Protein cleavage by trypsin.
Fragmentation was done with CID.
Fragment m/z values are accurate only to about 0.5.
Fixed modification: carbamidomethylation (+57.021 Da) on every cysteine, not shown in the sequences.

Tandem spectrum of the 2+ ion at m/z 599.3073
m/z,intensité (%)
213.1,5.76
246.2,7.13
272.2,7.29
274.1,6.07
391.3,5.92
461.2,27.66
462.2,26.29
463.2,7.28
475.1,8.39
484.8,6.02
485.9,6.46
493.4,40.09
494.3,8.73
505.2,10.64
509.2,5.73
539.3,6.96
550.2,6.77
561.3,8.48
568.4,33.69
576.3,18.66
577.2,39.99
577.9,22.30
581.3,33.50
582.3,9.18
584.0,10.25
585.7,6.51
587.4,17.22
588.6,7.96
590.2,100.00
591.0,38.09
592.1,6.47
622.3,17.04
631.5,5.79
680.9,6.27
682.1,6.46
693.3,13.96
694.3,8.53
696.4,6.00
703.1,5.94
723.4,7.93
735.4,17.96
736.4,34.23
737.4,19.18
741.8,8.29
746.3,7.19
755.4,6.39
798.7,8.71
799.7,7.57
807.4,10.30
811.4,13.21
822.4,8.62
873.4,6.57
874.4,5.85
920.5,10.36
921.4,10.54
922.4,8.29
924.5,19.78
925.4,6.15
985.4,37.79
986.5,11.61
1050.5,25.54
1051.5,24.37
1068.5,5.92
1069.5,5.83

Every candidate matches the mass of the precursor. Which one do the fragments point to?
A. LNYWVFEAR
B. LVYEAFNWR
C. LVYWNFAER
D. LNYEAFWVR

B, sequence LVYEAFNWR.

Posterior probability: 0.99
What each peak is:
b2 213.1
y3 475.1
y7 2+ 493.4
b4 505.2
b5 576.3
p-H2O 2+ 590.2
y4 622.3
y5 693.3
b6 723.4
y6 822.4
y7 985.4
y7 M+1 986.5